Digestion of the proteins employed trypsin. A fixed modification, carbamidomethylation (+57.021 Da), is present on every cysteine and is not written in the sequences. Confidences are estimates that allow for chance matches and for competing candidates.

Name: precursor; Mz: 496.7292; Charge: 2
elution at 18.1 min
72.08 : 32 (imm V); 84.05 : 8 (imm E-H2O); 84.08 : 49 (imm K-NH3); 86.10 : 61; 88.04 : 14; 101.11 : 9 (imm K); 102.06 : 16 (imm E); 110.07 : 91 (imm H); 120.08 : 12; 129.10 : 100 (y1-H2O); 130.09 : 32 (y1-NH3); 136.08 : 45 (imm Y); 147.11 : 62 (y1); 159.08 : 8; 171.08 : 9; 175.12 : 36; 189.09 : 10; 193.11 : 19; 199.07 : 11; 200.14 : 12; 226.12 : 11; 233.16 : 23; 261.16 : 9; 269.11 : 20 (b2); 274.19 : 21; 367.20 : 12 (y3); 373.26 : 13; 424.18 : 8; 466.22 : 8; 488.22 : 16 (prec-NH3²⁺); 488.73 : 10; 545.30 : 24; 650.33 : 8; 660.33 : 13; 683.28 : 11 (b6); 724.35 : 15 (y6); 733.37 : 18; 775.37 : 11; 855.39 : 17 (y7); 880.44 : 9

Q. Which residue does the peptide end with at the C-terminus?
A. K, that is, lysine.

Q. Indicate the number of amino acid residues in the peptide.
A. 8 residues in total.

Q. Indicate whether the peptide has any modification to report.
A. Negative.

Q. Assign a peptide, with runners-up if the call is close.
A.
1. HMEEVGYK - confident, 99%

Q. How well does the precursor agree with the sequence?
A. Error +0.5 ppm vs. calculated m/z 496.7289.

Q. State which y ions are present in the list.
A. y1, y3, y6 and y7.

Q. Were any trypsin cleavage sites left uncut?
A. None were missed.

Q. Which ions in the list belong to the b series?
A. b2 and b6.